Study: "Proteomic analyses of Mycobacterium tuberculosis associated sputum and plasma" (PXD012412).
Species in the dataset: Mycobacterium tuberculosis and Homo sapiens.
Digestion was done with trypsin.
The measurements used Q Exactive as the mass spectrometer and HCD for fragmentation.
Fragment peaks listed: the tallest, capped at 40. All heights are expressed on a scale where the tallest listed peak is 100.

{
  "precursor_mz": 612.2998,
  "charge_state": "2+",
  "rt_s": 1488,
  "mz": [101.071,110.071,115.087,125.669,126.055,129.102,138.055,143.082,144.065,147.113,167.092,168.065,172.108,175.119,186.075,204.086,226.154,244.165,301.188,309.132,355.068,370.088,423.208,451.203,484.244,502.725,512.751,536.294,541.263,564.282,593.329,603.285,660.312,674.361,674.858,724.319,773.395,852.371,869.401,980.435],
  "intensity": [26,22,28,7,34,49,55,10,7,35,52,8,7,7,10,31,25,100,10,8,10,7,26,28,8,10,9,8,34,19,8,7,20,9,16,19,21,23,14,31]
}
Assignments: immonium Q 101.071 | immonium H 110.071 | a2 115.087 | y1-H2O 129.102 | b2 143.082 | y1 147.113 | a3 172.108 | y2-H2O 226.154 | y2 244.165 | internal-GGH[Carbamidomethyl] 309.132 | a5 423.208 | b5 451.203 | y7 2+ 484.244 | y8 2+ 512.751 | a6 536.294 | y9 2+ 541.263 | b6 564.282 | y5 660.312 | b7 724.319 | y6 773.395 | b8 852.371 | b9 980.435
Peptide matches:
1. AAGGH[Carbamidomethyl]LC[Carbamidomethyl]QQPK, fairly confident
Chemical formula: C50H82N18O16S; Monoisotopic mass: 1222.5877 Da; Precursor mass error: -2.2 ppm; Share of listed intensity explained: 65%; Organism: Homo sapiens; Stretches of unproven order: none